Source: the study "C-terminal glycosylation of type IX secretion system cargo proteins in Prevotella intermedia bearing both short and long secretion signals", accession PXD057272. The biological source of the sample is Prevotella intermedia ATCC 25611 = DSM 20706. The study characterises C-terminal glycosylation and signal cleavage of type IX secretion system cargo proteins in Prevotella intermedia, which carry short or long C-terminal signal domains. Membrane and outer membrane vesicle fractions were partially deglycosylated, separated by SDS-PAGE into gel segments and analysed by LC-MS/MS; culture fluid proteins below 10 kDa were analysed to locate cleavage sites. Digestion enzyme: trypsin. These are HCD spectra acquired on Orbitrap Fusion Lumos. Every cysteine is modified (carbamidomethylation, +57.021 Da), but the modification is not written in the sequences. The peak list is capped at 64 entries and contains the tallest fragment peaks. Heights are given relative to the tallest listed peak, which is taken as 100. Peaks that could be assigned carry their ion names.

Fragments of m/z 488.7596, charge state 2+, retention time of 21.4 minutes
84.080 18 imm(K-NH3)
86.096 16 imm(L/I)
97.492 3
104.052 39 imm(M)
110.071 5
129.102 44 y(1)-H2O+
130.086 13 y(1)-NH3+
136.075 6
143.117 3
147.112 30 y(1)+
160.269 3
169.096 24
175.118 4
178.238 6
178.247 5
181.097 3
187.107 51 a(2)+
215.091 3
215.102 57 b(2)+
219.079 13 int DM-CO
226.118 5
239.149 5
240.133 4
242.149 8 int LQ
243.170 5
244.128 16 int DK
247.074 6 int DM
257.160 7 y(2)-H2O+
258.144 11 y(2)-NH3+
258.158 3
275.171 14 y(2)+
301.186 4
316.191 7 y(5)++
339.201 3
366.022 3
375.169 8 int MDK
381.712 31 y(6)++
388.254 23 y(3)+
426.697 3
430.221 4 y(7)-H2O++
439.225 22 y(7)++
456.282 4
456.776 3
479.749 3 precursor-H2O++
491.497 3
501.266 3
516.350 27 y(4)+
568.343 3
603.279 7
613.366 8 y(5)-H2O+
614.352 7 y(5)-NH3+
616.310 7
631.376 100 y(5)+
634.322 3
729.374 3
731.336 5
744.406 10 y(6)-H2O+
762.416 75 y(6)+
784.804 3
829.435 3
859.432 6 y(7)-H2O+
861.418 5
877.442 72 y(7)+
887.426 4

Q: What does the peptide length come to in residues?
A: 8 residues long.

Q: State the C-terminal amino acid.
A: The residue is lysine (K).

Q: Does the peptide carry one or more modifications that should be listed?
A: No, none.

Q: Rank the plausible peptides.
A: VDMDKLQK (confidence 99%)

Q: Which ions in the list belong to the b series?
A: b2.

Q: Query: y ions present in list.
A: y1, y2, y3, y4, y5, y6 and y7.

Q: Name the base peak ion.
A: The peak at m/z 631.376 is y(5)+: the last 5 residues (DKLQK), charge 1+.